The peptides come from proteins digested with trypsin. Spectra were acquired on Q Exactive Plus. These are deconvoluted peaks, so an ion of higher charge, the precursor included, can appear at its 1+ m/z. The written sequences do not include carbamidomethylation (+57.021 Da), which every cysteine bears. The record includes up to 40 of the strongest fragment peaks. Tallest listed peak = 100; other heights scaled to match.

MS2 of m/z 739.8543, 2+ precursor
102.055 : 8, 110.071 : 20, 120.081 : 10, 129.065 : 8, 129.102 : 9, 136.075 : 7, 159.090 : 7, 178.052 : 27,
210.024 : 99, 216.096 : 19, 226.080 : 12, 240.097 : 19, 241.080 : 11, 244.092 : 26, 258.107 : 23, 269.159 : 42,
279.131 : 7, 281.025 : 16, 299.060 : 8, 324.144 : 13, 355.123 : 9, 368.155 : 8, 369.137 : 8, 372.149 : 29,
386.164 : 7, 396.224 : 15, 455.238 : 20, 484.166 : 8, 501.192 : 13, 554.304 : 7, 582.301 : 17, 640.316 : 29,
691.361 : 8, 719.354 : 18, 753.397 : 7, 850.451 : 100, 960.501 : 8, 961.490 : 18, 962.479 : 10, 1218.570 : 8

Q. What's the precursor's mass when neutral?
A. Neutral mass: 1477.694 Da; formula: (m/z − 1.00728) × 2.

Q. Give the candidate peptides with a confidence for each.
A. NEQEQPLGQWHL, probability 99%

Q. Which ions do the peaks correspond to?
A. 102.055 = immonium E | 110.071 = immonium H | 159.090 = immonium W | 216.096 = a2 | 226.080 = b2-18 | 240.097 = int EQ-18 | 244.092 = b2 | 258.107 = int EQ | 269.159 = y2 | 324.144 = int WH | 355.123 = b3-17 | 368.155 = int QEQ-18 | 372.149 = b3 | 386.164 = int QEQ | 396.224 = int QPLG | 455.238 = y3 | 484.166 = b4-17 | 501.192 = b4 | 582.301 = int PLGQW | 640.316 = y5 | 719.354 = int PLGQWH | 753.397 = y6 | 850.451 = y7 | 961.490 = y8-17

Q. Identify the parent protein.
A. Sulfhydryl oxidase 1 (QSOX1, O00391), residues 631 to 642.